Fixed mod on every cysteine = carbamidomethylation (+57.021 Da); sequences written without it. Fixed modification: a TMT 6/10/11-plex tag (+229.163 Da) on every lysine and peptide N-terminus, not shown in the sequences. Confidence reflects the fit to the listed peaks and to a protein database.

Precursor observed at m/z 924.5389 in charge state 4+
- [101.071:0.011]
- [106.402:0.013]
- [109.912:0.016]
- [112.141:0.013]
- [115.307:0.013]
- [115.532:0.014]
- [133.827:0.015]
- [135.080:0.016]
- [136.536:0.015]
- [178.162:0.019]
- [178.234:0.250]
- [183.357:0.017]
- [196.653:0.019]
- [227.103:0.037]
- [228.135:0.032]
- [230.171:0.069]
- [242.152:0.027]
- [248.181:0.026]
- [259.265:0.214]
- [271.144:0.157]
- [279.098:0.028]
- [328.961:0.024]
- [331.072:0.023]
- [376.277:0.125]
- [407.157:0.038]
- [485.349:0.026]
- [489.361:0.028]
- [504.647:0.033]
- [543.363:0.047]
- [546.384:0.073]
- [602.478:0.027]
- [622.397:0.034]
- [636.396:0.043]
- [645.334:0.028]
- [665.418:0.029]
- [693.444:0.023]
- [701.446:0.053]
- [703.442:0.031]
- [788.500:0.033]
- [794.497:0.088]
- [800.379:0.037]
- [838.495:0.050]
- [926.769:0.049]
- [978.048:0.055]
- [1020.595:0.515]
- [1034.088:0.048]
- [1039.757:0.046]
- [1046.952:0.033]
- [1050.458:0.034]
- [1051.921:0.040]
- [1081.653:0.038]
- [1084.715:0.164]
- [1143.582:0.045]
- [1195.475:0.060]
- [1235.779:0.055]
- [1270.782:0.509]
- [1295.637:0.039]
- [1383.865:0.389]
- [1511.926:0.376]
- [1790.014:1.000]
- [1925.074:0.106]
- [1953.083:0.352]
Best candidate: KVVLAN(+0.98)GELQYDYLVIGLGAVPETFGIK (confidence 0.90)
Molecular formula: C165[13C]12H283N34[15N]3O47 | Calculated monoisotopic mass: 3694.1206 Da | Explained intensity: 68% | Protein: NADH dehydrogenase-like protein YumB (yumB, O05267) | Organism: Bacillus subtilis | Residues the ladder does not order: K1-A5, G7-E8, Y11-D12, L14-V21, P22-E23, T24-F25
Matched peaks:
376.277: y1
489.361: y2
546.384: y3
794.497: y5
1020.595: y7
485.349: b5^2
1084.715: b6
1270.782: b8
1383.865: b9
1511.926: b10
1790.014: b12
1953.083: b13
1925.074: a13
227.103: internal PE
228.135: internal GLG
242.152: internal LQ
279.098: internal YD
407.157: internal QYD
101.071: imm(Q)
230.171: intact tag

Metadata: Source species: Bacillus subtilis PY79. Experimental condition: strain: PY79; material: mature spores; extract: high pH reversed-phase peptide fraction; fraction: 7. Peptides were produced with trypsin as the protease. Mass spectrometer: Orbitrap Fusion.